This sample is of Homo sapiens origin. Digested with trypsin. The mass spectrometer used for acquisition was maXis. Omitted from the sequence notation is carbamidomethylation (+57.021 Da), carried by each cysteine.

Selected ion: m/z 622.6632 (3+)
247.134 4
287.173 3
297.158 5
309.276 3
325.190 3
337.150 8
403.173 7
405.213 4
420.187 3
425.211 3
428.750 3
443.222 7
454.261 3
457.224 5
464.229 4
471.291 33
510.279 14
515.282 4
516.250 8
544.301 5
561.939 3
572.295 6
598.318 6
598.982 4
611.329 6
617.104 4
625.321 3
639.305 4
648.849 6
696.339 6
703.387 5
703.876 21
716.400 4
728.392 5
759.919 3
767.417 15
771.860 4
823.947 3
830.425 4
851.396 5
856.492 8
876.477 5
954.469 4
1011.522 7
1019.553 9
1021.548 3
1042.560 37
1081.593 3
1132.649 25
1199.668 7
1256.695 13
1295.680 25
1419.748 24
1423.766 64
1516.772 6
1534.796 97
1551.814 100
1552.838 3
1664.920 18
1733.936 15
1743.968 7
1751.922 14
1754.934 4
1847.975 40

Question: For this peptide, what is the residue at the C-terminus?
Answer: Lysine, K.

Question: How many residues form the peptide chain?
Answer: Number of residues: 16.

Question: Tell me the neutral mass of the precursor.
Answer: 1864.968 Da. Working: subtract the proton mass 1.00728 from the m/z, then multiply by 3.

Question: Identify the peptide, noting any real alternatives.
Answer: GGSIQQYIYKQEPVQK
Estimated confidence: 99%

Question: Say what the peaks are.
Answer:
- 471.291: y4
- 728.392: y6
- 856.492: y7
- 428.750: y7²⁺
- 1019.553: y8
- 510.279: y8²⁺
- 1132.649: y9
- 1295.680: y10
- 1423.766: y11
- 1551.814: y12
- 1664.920: y13
- 1751.922: y14
- 876.477: y14²⁺
- 443.222: b5
- 454.261: y4-NH3
- 703.387: y11-H2O²⁺
- 703.876: y11-NH3²⁺
- 1534.796: y12-NH3
- 767.417: y12-H2O²⁺
- 823.947: y13-H2O²⁺
- 1733.936: y14-H2O
- 297.158: b4-H2O
- 425.211: b5-H2O
- 625.321: b11-NH3²⁺
- 405.213: internal QYI
- 420.187: internal QQY

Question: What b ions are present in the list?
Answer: b5.

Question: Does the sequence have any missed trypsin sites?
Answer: 1 missed: after K10.

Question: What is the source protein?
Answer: Proteoglycan 4 (PRG4, Q92954), residues 1265 to 1280.